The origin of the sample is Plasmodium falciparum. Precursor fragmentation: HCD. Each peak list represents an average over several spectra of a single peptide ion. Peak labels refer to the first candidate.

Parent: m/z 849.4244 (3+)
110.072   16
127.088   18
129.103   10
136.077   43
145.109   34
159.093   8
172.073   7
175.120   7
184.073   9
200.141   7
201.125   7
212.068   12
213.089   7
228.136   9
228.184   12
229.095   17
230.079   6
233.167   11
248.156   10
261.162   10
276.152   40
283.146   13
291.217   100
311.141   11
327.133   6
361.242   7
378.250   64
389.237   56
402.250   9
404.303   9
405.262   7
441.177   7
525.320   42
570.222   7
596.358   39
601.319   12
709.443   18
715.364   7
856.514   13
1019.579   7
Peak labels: 136.077 is immonium Y | 145.109 is whole tag | 200.141 is NL-28 internal | 213.089 is PD internal | 228.136 is NL internal | 229.095 is NN internal | 230.079 is DN internal | 233.167 is FL-28 internal | 248.156 is a1 | 261.162 is FL internal | 276.152 is b1 | 283.146 is YF-28 internal | 291.217 is y1 | 311.141 is YF internal | 327.133 is PDN internal | 361.242 is a2 | 378.250 is y2 | 389.237 is b2 | 441.177 is PDNN internal | 525.320 is y3 | 570.222 is PDNNE internal | 596.358 is y4 | 601.319 is b4 | 709.443 is y5 | 715.364 is b5 | 856.514 is y6 | 1019.579 is y7
Matches:
1. [iTRAQ4plex]-MIPDNNENNNNLYFLAFSK[iTRAQ4plex] (very strong)
Bonds covered: 11 of 18